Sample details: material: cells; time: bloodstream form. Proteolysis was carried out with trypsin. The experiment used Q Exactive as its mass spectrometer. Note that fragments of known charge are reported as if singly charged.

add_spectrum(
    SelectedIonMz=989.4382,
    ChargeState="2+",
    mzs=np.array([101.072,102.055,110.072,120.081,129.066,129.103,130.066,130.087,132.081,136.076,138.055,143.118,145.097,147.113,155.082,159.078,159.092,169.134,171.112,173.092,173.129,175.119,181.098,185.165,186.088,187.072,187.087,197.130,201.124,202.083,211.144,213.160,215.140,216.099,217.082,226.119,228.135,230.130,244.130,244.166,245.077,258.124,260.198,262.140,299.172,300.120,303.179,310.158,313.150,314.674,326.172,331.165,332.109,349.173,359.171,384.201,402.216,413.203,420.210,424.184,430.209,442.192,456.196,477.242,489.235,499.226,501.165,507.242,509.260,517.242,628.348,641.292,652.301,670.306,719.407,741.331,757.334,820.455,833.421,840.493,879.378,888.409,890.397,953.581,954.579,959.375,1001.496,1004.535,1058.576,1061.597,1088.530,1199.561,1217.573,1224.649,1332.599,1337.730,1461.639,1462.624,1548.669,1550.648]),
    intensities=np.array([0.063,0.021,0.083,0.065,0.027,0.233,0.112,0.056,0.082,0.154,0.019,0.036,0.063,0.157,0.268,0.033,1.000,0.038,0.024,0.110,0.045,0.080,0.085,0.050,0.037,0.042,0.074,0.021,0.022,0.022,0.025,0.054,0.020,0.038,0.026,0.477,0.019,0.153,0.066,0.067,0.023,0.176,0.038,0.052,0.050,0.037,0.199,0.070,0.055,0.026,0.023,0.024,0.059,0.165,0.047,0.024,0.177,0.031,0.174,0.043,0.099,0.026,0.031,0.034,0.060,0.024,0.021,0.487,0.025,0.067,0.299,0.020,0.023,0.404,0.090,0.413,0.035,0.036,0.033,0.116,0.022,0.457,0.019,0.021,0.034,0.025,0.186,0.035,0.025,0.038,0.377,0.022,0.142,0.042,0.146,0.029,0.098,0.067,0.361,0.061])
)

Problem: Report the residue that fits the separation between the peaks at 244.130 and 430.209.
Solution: The separation is 186.079, consistent with tryptophan (W) at residue mass 186.079.

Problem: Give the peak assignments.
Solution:
- 147.113: y1 +K
- 262.140: y2 +D
- 349.173: y3 +S
- 420.210: y4 +A
- 507.242: y5 +S
- 670.306: y6 +Y
- 888.409: y8 +FA
- 1001.496: y9 +L
- 1088.530: y10 +S
- 1217.573: y11 +E
- 1332.599: y12 +D
- 1461.639: y13 +E
- 1548.669: y14 +S
- 173.092: b2 +AT
- 244.130: b3 +A
- 430.209: b4 +W
- 517.242: b5 +S
- 129.103: y1-H2O
- 130.087: y1-NH3
- 331.165: y3-H2O
- 489.235: y5-H2O
- 652.301: y6-H2O
- 1199.561: y11-H2O
- 155.082: b2-H2O
- 226.119: b3-H2O
- 499.226: b5-H2O
- 959.375: b9-H2O
- 145.097: a2
- 402.216: a4
- 159.078: internal-SA
- 173.129: internal-SL-CO
- 201.124: internal-SL
- 217.082: internal-SE
- 230.130: internal-AW-CO
- 245.077: internal-ED
- 258.124: internal-AW
- 332.109: internal-SED
- 359.171: internal-TAW
- 102.055: E immonium
- 120.081: F immonium
- 136.076: Y immonium
- 159.092: W immonium

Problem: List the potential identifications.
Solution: ATAWSEDESLFAYSASDK
Match probability: 0.99

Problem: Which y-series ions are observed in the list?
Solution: y1, y2, y3, y4, y5, y6, y8, y9, y10, y11, y12, y13 and y14.